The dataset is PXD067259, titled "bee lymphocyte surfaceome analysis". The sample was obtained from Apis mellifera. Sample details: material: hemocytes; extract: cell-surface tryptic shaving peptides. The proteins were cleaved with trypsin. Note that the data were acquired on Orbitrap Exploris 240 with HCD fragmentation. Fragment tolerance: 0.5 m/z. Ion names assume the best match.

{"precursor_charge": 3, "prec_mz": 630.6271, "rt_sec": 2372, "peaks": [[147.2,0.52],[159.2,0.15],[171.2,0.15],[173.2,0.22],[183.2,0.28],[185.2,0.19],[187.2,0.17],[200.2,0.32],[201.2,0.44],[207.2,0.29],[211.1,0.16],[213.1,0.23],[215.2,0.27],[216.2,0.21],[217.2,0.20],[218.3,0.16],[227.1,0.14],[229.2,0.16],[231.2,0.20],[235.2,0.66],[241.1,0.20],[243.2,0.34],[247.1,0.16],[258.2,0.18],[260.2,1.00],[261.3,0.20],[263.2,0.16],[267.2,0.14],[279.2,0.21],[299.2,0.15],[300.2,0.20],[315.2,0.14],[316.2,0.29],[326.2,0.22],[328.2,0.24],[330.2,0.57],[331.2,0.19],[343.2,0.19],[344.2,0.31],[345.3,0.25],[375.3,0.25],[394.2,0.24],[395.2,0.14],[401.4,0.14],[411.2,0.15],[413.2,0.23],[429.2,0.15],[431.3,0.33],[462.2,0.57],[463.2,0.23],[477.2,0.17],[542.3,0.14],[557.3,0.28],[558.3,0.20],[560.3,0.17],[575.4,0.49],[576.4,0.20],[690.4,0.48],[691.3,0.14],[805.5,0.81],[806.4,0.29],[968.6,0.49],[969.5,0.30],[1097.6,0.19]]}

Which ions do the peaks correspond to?
147.2 → y1 +K
260.2 → y2 +L
375.3 → y3 +D
462.2 → y4 +S
575.4 → y5 +L
690.4 → y6 +D
805.5 → y7 +D
968.6 → y8 +Y
1097.6 → y9 +E
235.2 → b2 +FS
477.2 → b4 +LE
330.2 → b3-H2O
560.3 → b5-H2O
207.2 → a2
463.2 → y4 M+1
576.4 → y5 M+1
691.3 → y6 M+1
806.4 → y7 M+1
969.5 → y8 M+1

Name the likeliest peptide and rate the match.
FSLETSQEYDDLSDLK (0.99)